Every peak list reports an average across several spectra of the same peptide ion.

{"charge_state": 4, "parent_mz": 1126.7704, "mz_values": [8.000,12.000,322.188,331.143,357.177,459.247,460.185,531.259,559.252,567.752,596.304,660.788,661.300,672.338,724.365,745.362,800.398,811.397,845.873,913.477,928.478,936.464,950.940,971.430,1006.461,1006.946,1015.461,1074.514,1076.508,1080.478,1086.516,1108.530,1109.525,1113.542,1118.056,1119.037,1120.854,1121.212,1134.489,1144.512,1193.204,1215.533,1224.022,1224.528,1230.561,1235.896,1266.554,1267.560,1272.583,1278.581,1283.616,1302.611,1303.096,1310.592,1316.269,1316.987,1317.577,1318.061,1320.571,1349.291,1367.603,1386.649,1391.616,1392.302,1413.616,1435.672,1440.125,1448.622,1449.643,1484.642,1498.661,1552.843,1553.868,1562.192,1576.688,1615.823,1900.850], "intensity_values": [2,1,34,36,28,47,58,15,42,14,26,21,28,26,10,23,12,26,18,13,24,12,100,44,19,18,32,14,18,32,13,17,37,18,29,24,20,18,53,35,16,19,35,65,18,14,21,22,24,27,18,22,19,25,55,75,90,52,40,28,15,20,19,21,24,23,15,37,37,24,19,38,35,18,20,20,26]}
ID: AMQEVLQQFAHVKDFVWC[Carbamidomethyl]QEEPLNQGAWYC[Carbamidomethyl]SQHHFR
Probability correct: 0.99
Close rivals: none found
Modifications: carbamidomethylation on C18 and carbamidomethylation on C30; Formula: C202H287N57O56S3; Calculated monoisotopic mass: 4503.0524 Da; Intensity explained: 53%; Backbone bonds with an ion: 24 of 35; Source protein: 2-oxoglutarate dehydrogenase E1 component (sucA, P0AFG3); Location: 855-890; Residues the ladder does not order: A1-Q3, Q8-H11, V12-D14, F15-V16, Q19-E20, P22-L23, F35-R36
Ion assignments:
y2+	322.188
b3+	331.143
QEV internal	357.177
y3+	459.247
b4+	460.185
a5+	531.259
b5+	559.252
y8++	567.752
y4+	596.304
y9++	660.788
y9++ iso1	661.300
b6+	672.338
y5+	724.365
b7+	800.398
y6+	811.397
y13++	845.873
b16++	936.464
y15++	950.940
y7+	971.430
y16-H2O++	1006.461
y16-NH3++	1006.946
y16++	1015.461
b18++	1109.525
y8+	1134.489
y19++	1224.022
y19++ iso1	1224.528
b11+	1283.616
b21++	1302.611
b21++ iso1	1303.096
y9+	1320.571
b33+++	1349.291
y10+	1391.616
y22++	1440.125
y11+	1448.622
y11+ iso1	1449.643
y12+	1576.688
y15+	1900.850

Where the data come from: Derived from Escherichia coli. Acquired with HCD fragmentation.